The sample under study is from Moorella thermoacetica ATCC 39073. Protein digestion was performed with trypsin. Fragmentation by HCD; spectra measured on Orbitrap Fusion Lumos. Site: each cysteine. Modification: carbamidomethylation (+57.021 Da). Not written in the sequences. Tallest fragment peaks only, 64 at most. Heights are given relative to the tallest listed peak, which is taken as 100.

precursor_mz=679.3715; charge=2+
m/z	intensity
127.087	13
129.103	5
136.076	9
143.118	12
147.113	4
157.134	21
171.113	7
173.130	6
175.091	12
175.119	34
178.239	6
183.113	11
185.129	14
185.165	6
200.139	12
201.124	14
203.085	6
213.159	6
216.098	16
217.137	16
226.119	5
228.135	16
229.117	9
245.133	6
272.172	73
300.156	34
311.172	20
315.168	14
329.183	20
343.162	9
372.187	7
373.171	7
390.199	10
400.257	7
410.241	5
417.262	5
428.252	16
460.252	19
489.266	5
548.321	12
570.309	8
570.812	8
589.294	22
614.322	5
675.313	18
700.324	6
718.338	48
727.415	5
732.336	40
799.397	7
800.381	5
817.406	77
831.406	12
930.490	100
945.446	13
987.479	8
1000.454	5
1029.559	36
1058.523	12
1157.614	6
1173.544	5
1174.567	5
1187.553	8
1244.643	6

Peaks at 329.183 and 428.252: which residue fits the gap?
The step is 99.069; valine (V) has residue mass 99.068 and matches it.

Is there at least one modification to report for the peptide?
No reportable modification.

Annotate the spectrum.
175.12 is y1 +R | 460.25 is y4 +GLD | 589.29 is y5 +E | 718.34 is y6 +E | 817.41 is y7 +V | 930.49 is y8 +L | 1029.56 is y9 +V | 1157.61 is y10 +Q | 1244.64 is y11 +S | 201.12 is b2 +LS | 329.18 is b3 +Q | 428.25 is b4 +V | 700.32 is y6-H2O | 799.40 is y7-H2O | 800.38 is y7-NH3 | 570.31 is y10-H2O^2 | 183.11 is b2-H2O | 311.17 is b3-H2O | 410.24 is b4-H2O | 173.13 is a2 | 400.26 is a4 | 143.12 is int(GL-CO) | 171.11 is int(GL) | 185.17 is int(VL-CO) | 200.14 is int(QV-CO) | 213.16 is int(VL) | 216.10 is int(SQ) | 228.14 is int(QV) | 229.12 is int(VE) | 300.16 is int(EGL) | 315.17 is int(SQV) | 570.81 is y10-H2O^2 13C

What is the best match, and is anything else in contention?
LSQVLVEEGLDR [99%]

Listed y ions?
y1, y4, y5, y6, y7, y8, y9, y10 and y11.

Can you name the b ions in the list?
b2, b3 and b4.

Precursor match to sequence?
The mass error is +2.6 ppm, as the calculated m/z is 679.3697.